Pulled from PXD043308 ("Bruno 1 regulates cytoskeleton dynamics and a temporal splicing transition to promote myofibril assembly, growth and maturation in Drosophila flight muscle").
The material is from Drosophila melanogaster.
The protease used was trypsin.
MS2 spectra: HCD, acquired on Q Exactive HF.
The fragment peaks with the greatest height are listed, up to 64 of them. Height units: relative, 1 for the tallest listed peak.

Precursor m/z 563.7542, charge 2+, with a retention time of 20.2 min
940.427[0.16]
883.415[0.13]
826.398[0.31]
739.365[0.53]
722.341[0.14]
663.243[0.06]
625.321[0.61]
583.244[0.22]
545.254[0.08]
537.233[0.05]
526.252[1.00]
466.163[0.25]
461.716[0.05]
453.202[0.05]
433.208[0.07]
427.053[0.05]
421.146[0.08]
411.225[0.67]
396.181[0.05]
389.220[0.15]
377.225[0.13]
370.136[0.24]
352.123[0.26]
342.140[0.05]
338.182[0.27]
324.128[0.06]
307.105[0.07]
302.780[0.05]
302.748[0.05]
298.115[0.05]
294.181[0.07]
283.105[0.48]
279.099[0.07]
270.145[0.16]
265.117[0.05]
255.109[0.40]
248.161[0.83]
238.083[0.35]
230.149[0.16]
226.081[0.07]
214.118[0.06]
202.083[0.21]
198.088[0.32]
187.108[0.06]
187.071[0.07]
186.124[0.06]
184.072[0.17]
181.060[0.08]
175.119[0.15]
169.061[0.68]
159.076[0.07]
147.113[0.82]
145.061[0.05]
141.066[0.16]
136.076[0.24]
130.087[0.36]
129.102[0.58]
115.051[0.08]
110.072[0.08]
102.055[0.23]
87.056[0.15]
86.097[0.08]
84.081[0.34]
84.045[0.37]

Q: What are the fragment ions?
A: 147.113 [y1 +K] | 248.161 [y2 +T] | 411.225 [y3 +Y] | 526.252 [y4 +D] | 625.321 [y5 +V] | 739.365 [y6 +N] | 826.398 [y7 +S] | 883.415 [y8 +G] | 187.071 [b2 +EG] | 129.102 [y1-H2O] | 130.087 [y1-NH3] | 230.149 [y2-H2O] | 722.341 [y6-NH3] | 433.208 [y8-H2O++] | 461.716 [y9-H2O++] | 169.061 [b2-H2O] | 226.081 [b3-H2O] | 283.105 [b4-H2O] | 370.136 [b5-H2O] | 583.244 [b7-H2O] | 102.055 [a1] | 159.076 [a2] | 115.051 [GG internal] | 145.061 [GS internal] | 184.072 [SN-H2O internal] | 186.124 [NV-CO internal] | 202.083 [SN internal] | 214.118 [NV internal] | 265.117 [YT internal] | 279.099 [DY internal] | 84.045 [E-H2O immonium] | 84.081 [K-NH3 immonium] | 87.056 [N immonium] | 136.076 [Y immonium]

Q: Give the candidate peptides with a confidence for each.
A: EGGGSNVDYTK (very high)

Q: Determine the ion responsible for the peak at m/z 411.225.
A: The peak at m/z 411.225 comes from y3, that is, the last 3 residues (YTK), charge 1+.

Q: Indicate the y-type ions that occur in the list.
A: y1, y2, y3, y4, y5, y6, y7 and y8.

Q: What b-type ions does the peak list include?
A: b2.